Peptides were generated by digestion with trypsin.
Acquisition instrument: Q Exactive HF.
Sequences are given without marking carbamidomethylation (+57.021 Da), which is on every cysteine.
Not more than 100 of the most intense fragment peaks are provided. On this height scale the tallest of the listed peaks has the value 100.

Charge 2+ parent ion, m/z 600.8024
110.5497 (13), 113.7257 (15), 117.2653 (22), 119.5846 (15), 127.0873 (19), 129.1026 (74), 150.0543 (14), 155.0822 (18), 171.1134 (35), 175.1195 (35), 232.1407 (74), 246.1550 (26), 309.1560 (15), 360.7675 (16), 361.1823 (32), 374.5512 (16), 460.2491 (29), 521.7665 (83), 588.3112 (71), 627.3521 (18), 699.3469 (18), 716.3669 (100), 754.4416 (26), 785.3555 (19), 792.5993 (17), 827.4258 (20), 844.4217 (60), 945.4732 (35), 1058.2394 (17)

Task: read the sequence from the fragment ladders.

Precursor record: m/z 600.8024 | charge 2+ | neutral mass 1199.590 Da.

y ladder, read from the C-terminal end, beginning with water plus a proton (19.018):
y1 175.1195: +156.1017 = R
y2 232.1407: +57.0212 = G
y3 361.1823: +129.0416 = E
y4 460.2491: +99.0668 = V
y5 588.3112: +128.0621 = Q
y6 716.3669: +128.0557 = Q
y7 844.4217: +128.0548 = Q
y8 945.4732: +101.0515 = T
From the last y ion up to MH+: 255.12 = residues not identified by this step

Partial sequence: [255.12]TQQQVEGR.

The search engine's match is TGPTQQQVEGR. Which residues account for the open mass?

The gap of 255.12 is TGP, calculated 255.122.
The whole peptide comes to 1199.589 Da, against 1199.590 measured.

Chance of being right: 99%
Fragment matches: internal GP-28 (127.0873); internal GP (155.0822); y1 (175.1195); y2 (232.1407); y3 (361.1823); y4 (460.2491); y9^2+ (521.7665); y5 (588.3112); y6-17 (699.3469); y6 (716.3669); y7 (844.4217); y8 (945.4732)